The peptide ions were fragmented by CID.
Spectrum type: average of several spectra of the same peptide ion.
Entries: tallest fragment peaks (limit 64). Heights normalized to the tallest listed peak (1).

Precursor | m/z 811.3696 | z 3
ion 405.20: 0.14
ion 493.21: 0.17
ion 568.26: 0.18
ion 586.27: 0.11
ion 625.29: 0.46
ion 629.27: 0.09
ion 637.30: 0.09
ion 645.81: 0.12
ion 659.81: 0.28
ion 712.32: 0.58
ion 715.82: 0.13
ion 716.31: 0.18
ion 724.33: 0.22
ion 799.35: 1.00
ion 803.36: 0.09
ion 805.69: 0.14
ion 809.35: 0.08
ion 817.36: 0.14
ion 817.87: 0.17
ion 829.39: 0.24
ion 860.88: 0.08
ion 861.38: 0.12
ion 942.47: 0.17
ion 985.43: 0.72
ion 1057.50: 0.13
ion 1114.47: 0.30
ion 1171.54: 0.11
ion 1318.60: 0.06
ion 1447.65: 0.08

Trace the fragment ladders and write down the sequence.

The precursor is at m/z 811.3696, its charge is 3+, and its neutral mass is 2431.087 Da.

The y series is read from the C-terminus and starts from water plus a proton (19.018):
y? 405.20: +386.18 = an open gap
y? 568.26: +163.06 = Y
y? 625.29: +57.03 = G
y? 712.32: +87.03 = S
y? 799.35: +87.03 = S
y? 985.43: +186.08 = W
y? 1114.47: +129.04 = E
Spacing between the final y ion and MH+: 1317.62 = an open gap

The b series is read from the N-terminus and starts from a proton (1.007):
b? 629.27: +628.26 = an open gap
b? 716.31: +87.04 = S
b? 829.39: +113.08 = L/I
b? 942.47: +113.08 = L/I
b? 1057.50: +115.03 = D
b? 1171.54: +114.04 = N
b? 1318.60: +147.06 = F
b? 1447.65: +129.05 = E

That gives [628.26 Da]SLLDNFEWSSGY[386.18 Da]; these steps do not settle the rest. I and L are not distinguished.

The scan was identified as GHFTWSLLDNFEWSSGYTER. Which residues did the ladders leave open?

The gap of 628.26 is GHFTW, calculated 628.276.
The gap of 386.18 is TER, calculated 386.191.
Peptide mass: 2431.087 Da (calculated).

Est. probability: 0.99
Labelled peaks:
405.20: y(3)
493.21: y(8)²⁺
568.26: y(4)
586.27: b(10)²⁺
625.29: y(5)
629.27: b(5)
659.81: b(11)²⁺
712.32: y(6)
715.82: b(12)-NH3²⁺
716.31: b(6)
724.33: b(12)²⁺
799.35: y(7)
805.69: prec-NH3³⁺
817.36: b(13)²⁺
817.87: b(13)²⁺ M+1
829.39: b(7)
860.88: b(14)²⁺
861.38: b(14)²⁺ M+1
942.47: b(8)
985.43: y(8)
1057.50: b(9)
1114.47: y(9)
1171.54: b(10)
1318.60: b(11)
1447.65: b(12)